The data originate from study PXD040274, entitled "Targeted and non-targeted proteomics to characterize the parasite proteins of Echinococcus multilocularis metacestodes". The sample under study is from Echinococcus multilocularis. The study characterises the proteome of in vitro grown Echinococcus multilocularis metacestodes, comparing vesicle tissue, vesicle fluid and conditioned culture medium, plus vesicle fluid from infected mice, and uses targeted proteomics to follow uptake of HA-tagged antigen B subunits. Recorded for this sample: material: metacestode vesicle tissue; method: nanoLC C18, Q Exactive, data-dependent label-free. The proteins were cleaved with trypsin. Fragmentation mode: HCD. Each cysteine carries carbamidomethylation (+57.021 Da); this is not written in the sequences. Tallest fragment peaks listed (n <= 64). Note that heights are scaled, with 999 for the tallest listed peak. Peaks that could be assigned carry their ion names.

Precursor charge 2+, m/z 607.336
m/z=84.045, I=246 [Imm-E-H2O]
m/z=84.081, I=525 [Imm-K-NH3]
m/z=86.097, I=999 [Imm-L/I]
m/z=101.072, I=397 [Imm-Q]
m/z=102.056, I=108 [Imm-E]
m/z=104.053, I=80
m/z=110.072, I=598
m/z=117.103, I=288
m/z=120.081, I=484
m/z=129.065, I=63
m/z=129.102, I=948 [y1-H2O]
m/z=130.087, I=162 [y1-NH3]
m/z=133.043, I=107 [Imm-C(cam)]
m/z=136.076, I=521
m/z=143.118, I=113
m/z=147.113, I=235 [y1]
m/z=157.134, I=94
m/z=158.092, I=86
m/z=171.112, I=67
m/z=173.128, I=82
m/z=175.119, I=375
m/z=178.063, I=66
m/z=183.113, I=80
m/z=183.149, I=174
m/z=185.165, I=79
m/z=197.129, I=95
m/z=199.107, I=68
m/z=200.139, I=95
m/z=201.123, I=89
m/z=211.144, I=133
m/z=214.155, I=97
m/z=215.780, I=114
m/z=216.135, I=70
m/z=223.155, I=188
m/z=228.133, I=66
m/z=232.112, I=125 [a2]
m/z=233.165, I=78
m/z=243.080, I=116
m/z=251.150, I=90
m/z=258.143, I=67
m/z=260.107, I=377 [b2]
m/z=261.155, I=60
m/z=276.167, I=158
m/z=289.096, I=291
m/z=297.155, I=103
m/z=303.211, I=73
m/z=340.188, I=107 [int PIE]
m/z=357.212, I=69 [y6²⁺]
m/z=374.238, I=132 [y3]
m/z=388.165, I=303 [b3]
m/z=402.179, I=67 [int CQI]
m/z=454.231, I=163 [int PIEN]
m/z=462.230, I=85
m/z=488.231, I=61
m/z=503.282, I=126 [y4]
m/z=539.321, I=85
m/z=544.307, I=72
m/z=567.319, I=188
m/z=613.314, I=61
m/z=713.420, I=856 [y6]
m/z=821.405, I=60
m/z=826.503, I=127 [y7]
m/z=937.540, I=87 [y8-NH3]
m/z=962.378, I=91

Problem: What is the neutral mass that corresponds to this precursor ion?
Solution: Result 1212.657 Da; calc: (m/z − 1.00728) × 2.

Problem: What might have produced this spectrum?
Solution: VCQIPIENLK
Posterior probability: 0.99

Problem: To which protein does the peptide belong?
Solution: Microtubule actin cross linking factor 1 (EmuJ_000471500, A0A068Y5P3), residues 1633 to 1642.